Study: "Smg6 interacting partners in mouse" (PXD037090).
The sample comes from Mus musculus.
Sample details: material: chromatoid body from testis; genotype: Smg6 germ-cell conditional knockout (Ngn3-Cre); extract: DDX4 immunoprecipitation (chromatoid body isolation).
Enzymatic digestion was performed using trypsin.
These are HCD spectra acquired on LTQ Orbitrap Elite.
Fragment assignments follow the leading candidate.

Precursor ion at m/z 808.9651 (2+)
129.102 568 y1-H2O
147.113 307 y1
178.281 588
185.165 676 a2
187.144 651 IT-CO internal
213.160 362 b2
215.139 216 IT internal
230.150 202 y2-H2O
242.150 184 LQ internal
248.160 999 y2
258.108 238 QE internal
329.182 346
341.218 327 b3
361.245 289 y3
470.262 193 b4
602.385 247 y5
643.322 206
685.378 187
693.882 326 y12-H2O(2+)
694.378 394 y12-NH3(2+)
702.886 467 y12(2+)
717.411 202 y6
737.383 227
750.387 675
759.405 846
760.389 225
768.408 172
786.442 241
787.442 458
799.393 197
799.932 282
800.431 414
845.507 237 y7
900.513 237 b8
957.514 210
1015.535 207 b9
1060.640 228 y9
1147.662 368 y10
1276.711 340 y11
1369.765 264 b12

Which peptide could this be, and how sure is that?
1. VLQESSKKDQLITK: 0.99

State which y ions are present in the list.
y1, y2, y3, y5, y6, y7, y9, y10, y11 and y12.